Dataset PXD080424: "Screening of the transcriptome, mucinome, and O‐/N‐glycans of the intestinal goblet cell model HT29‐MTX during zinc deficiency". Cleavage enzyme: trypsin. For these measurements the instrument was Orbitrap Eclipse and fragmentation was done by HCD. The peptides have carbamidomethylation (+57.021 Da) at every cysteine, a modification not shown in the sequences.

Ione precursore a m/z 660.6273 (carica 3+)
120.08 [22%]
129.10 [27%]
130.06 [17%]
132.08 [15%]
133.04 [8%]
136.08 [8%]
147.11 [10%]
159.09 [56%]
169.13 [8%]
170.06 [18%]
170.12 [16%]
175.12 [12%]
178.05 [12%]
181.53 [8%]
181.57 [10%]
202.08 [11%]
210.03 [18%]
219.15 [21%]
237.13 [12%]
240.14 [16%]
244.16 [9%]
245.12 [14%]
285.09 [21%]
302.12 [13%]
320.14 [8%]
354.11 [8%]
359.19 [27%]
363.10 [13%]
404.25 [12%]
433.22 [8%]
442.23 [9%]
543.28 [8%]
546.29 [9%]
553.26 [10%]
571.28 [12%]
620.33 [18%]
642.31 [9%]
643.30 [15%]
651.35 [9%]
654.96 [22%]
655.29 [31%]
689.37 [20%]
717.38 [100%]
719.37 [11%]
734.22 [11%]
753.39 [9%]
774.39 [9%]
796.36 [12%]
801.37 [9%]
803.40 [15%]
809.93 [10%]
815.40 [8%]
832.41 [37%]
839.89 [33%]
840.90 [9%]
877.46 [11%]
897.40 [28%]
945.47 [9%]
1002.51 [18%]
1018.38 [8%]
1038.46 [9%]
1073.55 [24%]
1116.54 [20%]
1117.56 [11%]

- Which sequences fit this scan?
    WDSCDSLNGLDPSEKEK, high

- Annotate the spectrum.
  y1-H2O 129.10
imm C(cam) 133.04
y1 147.11
imm W 159.09
b2 302.12
y6²⁺ 359.19
int(DSC) 363.10
y3 404.25
int(PSEK) 442.23
int(PSEKE) 571.28
y5 620.33
parent-NH3³⁺ 654.96
parent-NH3³⁺ 13C 655.29
y6 717.38
y14²⁺ 796.36
y7 832.41
y15²⁺ 839.89
y16²⁺ 897.40
y9 1002.51
y10 1116.54

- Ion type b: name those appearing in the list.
  b2.

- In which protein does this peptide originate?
  Epidermal growth factor receptor kinase substrate 8-like protein 1 (EPS8L1, Q8TE68), residues 578 to 594.